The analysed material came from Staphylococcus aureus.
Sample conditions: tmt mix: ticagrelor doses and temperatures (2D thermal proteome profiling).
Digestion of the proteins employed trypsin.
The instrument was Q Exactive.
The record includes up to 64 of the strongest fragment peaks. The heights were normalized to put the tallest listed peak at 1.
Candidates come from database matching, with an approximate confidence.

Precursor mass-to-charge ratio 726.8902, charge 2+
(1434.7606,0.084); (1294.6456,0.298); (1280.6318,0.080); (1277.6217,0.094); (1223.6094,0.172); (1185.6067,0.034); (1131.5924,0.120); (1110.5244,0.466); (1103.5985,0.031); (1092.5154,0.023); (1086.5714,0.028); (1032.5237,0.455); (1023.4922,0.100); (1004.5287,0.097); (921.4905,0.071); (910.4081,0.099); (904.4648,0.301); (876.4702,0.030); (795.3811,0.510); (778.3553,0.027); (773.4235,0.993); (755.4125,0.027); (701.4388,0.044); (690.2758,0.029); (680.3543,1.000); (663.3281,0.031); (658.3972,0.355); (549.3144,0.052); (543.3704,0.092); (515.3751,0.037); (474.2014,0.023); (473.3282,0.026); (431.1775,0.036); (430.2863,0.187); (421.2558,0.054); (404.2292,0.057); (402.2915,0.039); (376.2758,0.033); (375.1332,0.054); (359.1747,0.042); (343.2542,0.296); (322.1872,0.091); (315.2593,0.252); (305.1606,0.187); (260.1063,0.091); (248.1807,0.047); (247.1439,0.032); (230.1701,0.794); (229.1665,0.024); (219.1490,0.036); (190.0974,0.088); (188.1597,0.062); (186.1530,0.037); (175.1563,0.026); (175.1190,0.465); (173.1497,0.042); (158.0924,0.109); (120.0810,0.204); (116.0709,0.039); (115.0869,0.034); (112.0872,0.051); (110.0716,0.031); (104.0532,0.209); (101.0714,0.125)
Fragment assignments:
y1: 175.1190
y2: 322.1872
y3: 421.2558
y4: 549.3144
y5: 680.3543
y6: 795.3811
y7: 910.4081
y8: 1023.4922
y9: 1110.5244
b1: 343.2542
b2: 430.2863
b3: 543.3704
b4: 658.3972
b5: 773.4235
b6: 904.4648
b7: 1032.5237
b8: 1131.5924
y1-17: 158.0924
y2-17: 305.1606
y3-17: 404.2292
y5-17: 663.3281
y6-17: 778.3553
y9-18: 1092.5154
b5-18: 755.4125
a1: 315.2593
a2: 402.2915
a3: 515.3751
a6: 876.4702
a7: 1004.5287
a8: 1103.5985
internal VF-28: 219.1490
internal VF: 247.1439
internal MQ: 260.1063
internal MQV: 359.1747
internal DMQ: 375.1332
internal SLDD: 431.1775
internal DMQV: 474.2014
immonium Q: 101.0714
immonium M: 104.0532
immonium R-17: 112.0872
immonium F: 120.0810
intact tag: 230.1701
ID: [+229.1629]-LSLDDMQVFR [secure]
Modifications: a TMT 6/10/11-plex tag on the N-terminus
Molecular formula: C61[13C]4H106N15[15N]O19S
Calculated monoisotopic mass: 1451.7645 Da
Precursor neutral mass: 1451.766 Da
Order taken from the database: none